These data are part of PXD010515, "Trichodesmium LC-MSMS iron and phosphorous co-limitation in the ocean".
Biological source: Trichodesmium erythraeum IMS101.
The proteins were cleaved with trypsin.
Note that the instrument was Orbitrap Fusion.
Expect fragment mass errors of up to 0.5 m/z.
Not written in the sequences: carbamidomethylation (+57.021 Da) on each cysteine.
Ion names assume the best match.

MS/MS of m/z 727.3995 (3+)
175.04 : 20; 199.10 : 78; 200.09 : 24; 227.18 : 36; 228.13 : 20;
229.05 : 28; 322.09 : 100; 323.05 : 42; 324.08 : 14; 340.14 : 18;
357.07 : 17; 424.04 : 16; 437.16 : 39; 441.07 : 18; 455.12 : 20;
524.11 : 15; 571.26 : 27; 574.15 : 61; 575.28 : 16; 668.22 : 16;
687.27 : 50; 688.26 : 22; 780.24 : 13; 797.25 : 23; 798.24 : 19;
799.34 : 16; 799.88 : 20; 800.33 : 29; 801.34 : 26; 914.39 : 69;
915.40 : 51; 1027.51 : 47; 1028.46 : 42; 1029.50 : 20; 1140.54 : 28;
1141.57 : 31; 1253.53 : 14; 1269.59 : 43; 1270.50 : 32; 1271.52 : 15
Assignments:
175.04  y1
322.09  y2
437.16  y3
574.15  y4
687.27  y5
800.33  y6
914.39  y7
1027.51  y8
1140.54  y9
571.26  y9^2+
1269.59  y10
424.04  y10^3+
799.88  y13^2+
227.18  b2
455.12  b4
780.24  b7-H2O
199.10  a2
575.28  y4 13C
688.26  y5 13C
915.40  y7 13C
1270.50  y10 13C
Best match: IINNQTNLELLNLLHDFR (99%)
Chemical formula: C97H158N28O29
Mass error: +0.8 ppm
Matched intensity: 66%
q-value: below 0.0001
From protein: Polysaccharide pyruvyl transferase domain-containing protein (Tery_4436, Q10WF1)
Position in protein: 9-26
Neutral mass: 2179.177 Da